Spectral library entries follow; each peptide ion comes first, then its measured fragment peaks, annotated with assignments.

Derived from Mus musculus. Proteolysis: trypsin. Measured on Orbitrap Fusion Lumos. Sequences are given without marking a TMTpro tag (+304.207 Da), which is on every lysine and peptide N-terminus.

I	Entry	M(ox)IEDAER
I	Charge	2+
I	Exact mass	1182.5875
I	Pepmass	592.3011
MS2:
[116.071,1]
[158.092,2] [y1-NH3]
[175.119,16] [y1]
[230.170,3]
[233.180,1]
[269.124,1]
[276.216,2]
[287.135,2] [y2-NH3]
[305.214,2] [cleaved tag]
[359.180,3]
[375.199,26] [y3]
[388.251,3]
[447.325,10]
[452.250,2] [b1]
[473.199,1] [y4-NH3]
[490.225,6] [y4]
[501.335,2] [b2-CH4SO]
[544.235,7]
[565.333,2] [b2]
[619.268,1] [y5]
[630.377,3] [b3-CH4SO]
[715.325,1] [y6-NH3]
[732.352,3] [y6]
[745.404,14] [b4-CH4SO]
[809.401,4] [b4]
[815.388,1]
[816.441,3] [b5-CH4SO]
[880.440,1] [b5]
[887.424,1]
[890.431,3]
[941.435,1]
[945.476,5]
[958.458,10]
[962.468,18]
[977.496,2]
[1011.452,1]
[1022.457,1]
[1022.610,2]
[1023.458,3]
[1033.558,3]
[1036.509,2]
[1063.533,7]
[1077.553,2]
[1092.571,1]
[1119.596,100]
[1168.570,3]
//
Probability: 99%

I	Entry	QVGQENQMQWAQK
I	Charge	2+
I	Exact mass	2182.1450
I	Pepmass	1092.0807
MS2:
[159.091,5] [imm(W)]
[178.303,5]
[230.169,28]
[232.176,8]
[243.108,5] [NQ internal]
[305.213,36] [cleaved tag]
[322.240,7]
[372.150,3] [QEN internal]
[388.288,15]
[405.277,22] [a1]
[433.272,100] [b1]
[433.307,3] [y1-H2O]
[451.283,3]
[451.319,66] [y1]
[504.345,16] [a2]
[532.341,45] [b2]
[561.366,6] [a3]
[562.351,14] [y2-NH3]
[579.377,46] [y2]
[589.362,16] [b3]
[606.387,6]
[650.414,53] [y3]
[671.247,3]
[689.426,7] [a4]
[717.421,27] [b4]
[818.471,6] [a5]
[836.493,38] [y4]
[846.461,26] [b5]
[932.511,3] [a6]
[940.473,5]
[946.540,4]
[947.531,12] [y5-NH3]
[960.505,17] [b6]
[964.553,15] [y5]
[977.531,9]
[1060.568,8] [a7]
[1071.528,4] [b7-NH3]
[1088.563,30] [b7]
[1095.592,11] [y6]
[1191.603,5] [a8]
[1202.580,4] [b8-NH3]
[1207.627,5]
[1219.603,18] [b8]
[1223.647,4] [y7]
[1236.626,5]
[1319.662,4] [a9]
[1330.638,6] [b9-NH3]
[1337.693,5] [y8]
[1347.663,20] [b9]
[1467.735,6]
[1489.724,4]
[1490.749,8]
[1506.744,9]
[1517.729,4]
[1533.740,6] [b10]
[1534.745,15]
[1577.740,4]
[1588.756,4]
[1604.779,5] [b11]
[1605.784,15]
[1652.817,11]
[1733.839,8]
[1751.873,5]
[2167.124,14]
//
Probability: 99%

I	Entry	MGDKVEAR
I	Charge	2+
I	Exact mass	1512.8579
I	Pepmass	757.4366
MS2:
[112.087,3] [imm(R-NH3)]
[173.149,3]
[175.118,30] [y1]
[229.129,3] [y2-NH3]
[230.170,28]
[232.176,6]
[233.180,13]
[246.155,79] [y2]
[305.214,21] [cleaved tag]
[321.208,4]
[375.197,6] [y3]
[388.288,8]
[408.260,8] [a1]
[434.256,6]
[436.254,17] [b1]
[442.272,3]
[451.320,3]
[474.266,9] [y4]
[556.342,3]
[608.302,38] [b3]
[625.326,3]
[644.330,25]
[661.419,5] [KVE internal]
[670.376,5] [b7++]
[678.892,3]
[696.451,8]
[725.393,4]
[729.417,8]
[732.456,3] [KVEA internal]
[745.430,6]
[750.450,6]
[880.468,3]
[883.478,3]
[889.539,10] [y5-NH3]
[906.565,100] [y5]
[978.535,3]
[1004.570,5] [y6-NH3]
[1021.585,4] [y6]
[1040.600,6] [b4]
[1061.586,3] [y7-NH3]
[1078.611,19] [y7]
[1107.574,5]
[1139.665,6] [b5]
[1179.612,6]
[1196.631,4]
[1200.638,5]
[1209.649,11]
[1240.719,5] [a6]
[1266.674,8]
[1268.710,26] [b6]
[1281.687,11]
[1284.697,20]
[1292.679,5]
[1296.704,7]
[1318.681,4]
[1319.662,3]
[1322.690,5]
[1335.701,25]
[1352.723,95]
[1357.761,7]
[1367.720,3]
[1380.712,5]
[1453.828,8]
[1496.838,30]
//
Probability: 99%